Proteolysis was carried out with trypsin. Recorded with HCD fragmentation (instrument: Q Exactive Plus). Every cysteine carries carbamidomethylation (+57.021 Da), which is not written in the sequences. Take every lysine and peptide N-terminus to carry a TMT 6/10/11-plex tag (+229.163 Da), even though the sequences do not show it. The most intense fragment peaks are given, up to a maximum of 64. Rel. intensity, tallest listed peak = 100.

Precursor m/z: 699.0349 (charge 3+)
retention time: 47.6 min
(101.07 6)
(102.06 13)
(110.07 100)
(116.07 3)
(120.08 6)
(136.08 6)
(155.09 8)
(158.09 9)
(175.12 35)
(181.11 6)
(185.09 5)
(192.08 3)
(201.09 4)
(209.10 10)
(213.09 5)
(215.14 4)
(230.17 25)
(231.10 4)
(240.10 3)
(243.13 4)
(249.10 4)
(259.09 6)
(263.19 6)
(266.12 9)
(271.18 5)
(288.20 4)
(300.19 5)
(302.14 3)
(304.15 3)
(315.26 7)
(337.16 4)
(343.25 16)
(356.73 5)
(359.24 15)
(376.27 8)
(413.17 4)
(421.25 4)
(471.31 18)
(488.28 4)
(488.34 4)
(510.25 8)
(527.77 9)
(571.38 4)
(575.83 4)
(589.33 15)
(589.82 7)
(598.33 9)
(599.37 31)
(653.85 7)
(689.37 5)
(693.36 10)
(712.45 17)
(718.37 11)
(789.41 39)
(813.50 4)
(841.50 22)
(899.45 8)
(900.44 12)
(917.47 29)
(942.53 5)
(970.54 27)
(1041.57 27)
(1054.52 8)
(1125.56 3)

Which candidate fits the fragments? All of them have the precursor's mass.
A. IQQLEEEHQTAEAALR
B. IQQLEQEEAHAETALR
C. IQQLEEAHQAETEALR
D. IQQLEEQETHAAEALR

C: IQQLEEAHQAETEALR. Count the b and y ions that match: 10 for A, 10 for B, 21 for C and 11 for D.

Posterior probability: 0.99
Fragment assignments:
H immonium: 110.07
y7: 789.41
y1: 175.12
b3: 599.37
y8: 917.47
b7: 1041.57
b6: 970.54
cleaved tag: 230.17
b5: 841.50
b2: 471.31
b4: 712.45
b1: 343.25
y3: 359.24
y5: 589.33
E immonium: 102.06
y8-17: 900.44
y6: 718.37
int AH: 209.10
precursor-17^3+: 693.36
y1-17: 158.09
y9^2+: 527.77
int HQ: 266.12
y9: 1054.52
y8-18: 899.45
b9^2+: 653.85
a1: 315.26
b8^2+: 589.82
int EE: 259.09
int AH-28: 181.11
Q immonium: 101.07
b10^2+: 689.37
int ET-18: 213.09
y2-17: 271.18
int AHQ: 337.16
int ET: 231.10
y2: 288.20
y4: 488.28
a5: 813.50
int EA: 201.09
int LE: 243.13
int LE-28: 215.14
a3: 571.38
y10: 1125.56
int AET: 302.14